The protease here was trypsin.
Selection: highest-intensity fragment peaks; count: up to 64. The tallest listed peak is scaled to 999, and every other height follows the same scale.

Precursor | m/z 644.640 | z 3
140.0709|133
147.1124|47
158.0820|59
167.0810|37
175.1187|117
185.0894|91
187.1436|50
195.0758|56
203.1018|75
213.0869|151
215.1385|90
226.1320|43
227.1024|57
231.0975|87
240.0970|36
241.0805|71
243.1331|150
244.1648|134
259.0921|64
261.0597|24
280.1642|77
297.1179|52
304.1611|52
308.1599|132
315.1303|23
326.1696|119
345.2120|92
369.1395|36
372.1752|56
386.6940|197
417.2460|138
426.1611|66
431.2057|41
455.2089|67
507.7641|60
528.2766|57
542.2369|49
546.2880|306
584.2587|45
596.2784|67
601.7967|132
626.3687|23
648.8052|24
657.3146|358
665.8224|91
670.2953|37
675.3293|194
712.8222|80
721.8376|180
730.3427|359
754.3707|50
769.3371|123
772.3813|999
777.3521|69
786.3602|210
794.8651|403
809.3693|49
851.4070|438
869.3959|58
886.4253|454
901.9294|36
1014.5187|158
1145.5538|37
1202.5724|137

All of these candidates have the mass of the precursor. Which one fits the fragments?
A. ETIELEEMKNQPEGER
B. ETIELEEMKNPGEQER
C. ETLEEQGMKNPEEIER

C fits best. Totals of matched b and y ions: 9 for A, 7 for B and 19 for C.

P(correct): 0.99
Assignments: 772.3813: y(6)+, 886.4253: y(7)+, 851.4070: y(14)++, 794.8651: y(13)++, 730.3427: y(12)++, 657.3146: y(5)-H2O+, 546.2880: y(4)+, 386.6940: y(6)++, 675.3293: y(5)+, 721.8376: y(12)-NH3++, 1014.5187: y(8)+, 213.0869: b(2)-H2O+, 243.1331: internal LE, 417.2460: y(3)+, 1202.5724: y(10)+, 601.7967: y(10)++, 769.3371: b(7)-H2O+, 326.1696: b(3)-H2O+, 175.1187: y(1)+, 665.8224: y(11)++, 215.1385: internal TL, 231.0975: b(2)+, 203.1018: a(2)+, 241.0805: internal EE-H2O, 455.2089: b(4)-H2O+, 259.0921: internal EE, 507.7641: y(8)++, 869.3959: y(7)-NH3+, 227.1024: internal PE, 528.2766: y(4)-H2O+, 372.1752: internal LEE, 304.1611: y(2)+, 297.1179: internal EQG-H2O, 754.3707: y(6)-H2O+, 187.1436: internal TL-CO, 584.2587: b(5)-H2O+, 431.2057: internal GMKN, 1145.5538: y(9)+, 901.9294: y(15)++, 315.1303: internal EQG